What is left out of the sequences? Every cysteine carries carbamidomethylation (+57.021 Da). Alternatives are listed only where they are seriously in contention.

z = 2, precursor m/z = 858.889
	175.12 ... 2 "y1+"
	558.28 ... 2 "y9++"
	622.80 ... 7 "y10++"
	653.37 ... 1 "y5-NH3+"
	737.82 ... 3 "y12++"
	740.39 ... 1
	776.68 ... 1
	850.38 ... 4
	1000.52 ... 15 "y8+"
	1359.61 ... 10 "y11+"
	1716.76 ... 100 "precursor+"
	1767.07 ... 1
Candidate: LEDDEDNESPEIRR
How sure: 90%
Other contenders: none found
Modified residues: none; Molecular formula: C68H109N21O31; Calculated monoisotopic mass: 1715.7598 Da; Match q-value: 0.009; Species: Caenorhabditis elegans; Residues whose order the peaks leave open: L1-E2, N7-R13

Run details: Sample organism: Caenorhabditis elegans. Sample details: material: whole worm lysate, RNA bait pulldown; time: gravid adult; medium: NGM plates with E. coli HB101. Peptides were generated by digestion with trypsin. Measurements were performed with Q Exactive as the instrument. Fragment peaks have been charge-reduced to 1+ wherever their charge could be determined.